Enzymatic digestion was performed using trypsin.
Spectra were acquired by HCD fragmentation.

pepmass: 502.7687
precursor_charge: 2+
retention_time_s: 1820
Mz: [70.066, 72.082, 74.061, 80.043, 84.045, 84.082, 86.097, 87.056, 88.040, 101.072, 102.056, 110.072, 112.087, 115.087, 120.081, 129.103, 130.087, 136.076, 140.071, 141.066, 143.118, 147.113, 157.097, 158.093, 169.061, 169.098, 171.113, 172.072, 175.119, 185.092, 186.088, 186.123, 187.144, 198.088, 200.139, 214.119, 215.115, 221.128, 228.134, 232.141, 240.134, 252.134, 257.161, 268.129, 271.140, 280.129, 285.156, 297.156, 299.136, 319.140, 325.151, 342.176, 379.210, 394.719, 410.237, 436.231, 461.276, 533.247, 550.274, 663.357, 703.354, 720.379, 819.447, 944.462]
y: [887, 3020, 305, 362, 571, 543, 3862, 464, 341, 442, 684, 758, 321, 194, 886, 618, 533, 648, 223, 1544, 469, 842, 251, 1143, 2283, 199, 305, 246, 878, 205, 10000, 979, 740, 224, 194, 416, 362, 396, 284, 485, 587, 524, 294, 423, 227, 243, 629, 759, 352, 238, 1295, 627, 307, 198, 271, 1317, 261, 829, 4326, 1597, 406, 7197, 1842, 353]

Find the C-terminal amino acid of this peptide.
Arginine (R).

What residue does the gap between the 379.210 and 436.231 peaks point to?
The gap equals 57.021 and corresponds to glycine (G), which has a residue mass of 57.021.

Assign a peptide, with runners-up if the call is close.
ANVGINGFGR
Confidence in the match: very strong, 99%

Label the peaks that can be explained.
b2 186.088
y7 720.379
y5 550.274
imm L/I 86.097
imm V 72.082
b2-NH3 169.061
y8 819.447
y6 663.357
y4 436.231
b4-NH3 325.151
a2 158.093
internal-NV-CO 186.123
imm F 120.081
y1 175.119
y5-NH3 533.247
b3 285.156
b4 342.176
internal-VG-CO 129.103
y2 232.141
internal-GI-CO 143.118
imm N 87.056
b3-NH3 268.129
internal-NV 214.119
y7-NH3 703.354
y2-NH3 215.115
imm R-NH3 112.087
y3 379.210
internal-GI 171.113
a3 257.161
internal-IN 228.134
internal-VG 157.097
internal-NG 172.072
internal-NGF 319.140
internal-NVG 271.140
internal-IN-CO 200.139

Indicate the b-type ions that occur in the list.
b2, b3 and b4.

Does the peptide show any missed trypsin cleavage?
None present.

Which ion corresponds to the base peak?
m/z 186.088 represents b2, namely the first 2 residues (AN), charge 1+.

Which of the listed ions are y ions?
y1, y2, y3, y4, y5, y6, y7 and y8.